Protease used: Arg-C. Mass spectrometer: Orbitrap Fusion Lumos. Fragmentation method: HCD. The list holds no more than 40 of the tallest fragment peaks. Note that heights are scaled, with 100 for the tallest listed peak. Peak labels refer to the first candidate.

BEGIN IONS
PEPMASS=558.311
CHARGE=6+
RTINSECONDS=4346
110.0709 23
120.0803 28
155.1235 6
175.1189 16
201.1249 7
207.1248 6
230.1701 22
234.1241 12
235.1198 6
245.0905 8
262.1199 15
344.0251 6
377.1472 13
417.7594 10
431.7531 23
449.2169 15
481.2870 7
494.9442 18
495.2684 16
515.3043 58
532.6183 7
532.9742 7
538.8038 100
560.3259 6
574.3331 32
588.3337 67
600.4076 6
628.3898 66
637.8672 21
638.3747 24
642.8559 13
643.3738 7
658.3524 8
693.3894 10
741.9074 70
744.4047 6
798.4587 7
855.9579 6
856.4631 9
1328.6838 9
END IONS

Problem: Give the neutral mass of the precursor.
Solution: From (m/z − 1.00728) × 6 we get 3343.822 Da.

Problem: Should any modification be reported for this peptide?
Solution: Yes. Modification entry: a TMT 6/10/11-plex tag on the N-terminus and a TMT 6/10/11-plex tag on K20.

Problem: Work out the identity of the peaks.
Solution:
ion	m/z
y1	175.1189
y4	588.3337
y5^3+	235.1198
y7^2+	574.3331
y8^2+	642.8559
y9^2+	693.3894
y10^2+	741.9074
y10^3+	494.9442
y11^2+	798.4587
y12^2+	855.9579
b3	515.3043
b4	628.3898
b6^2+	431.7531
b7^2+	481.2870
b8^2+	538.8038
b10^2+	637.8672
int NF-CO	234.1241
int NF	262.1199
int NFD	377.1472
int PHVD	449.2169
int SK[TMT6plex]D	560.3259
imm(H)	110.0709
imm(F)	120.0803
intact tag	230.1701
b10^2+ 13C	638.3747
y12^2+ 13C	856.4631

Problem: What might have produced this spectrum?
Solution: {"[TMT6plex]-GLDIPHVDVVVNFDIPTHSK[TMT6plex]DYIHR": 0.99}

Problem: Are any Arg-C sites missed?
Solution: None present.

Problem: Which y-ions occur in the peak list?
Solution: y1, y4, y5, y7, y8, y9, y10, y11 and y12.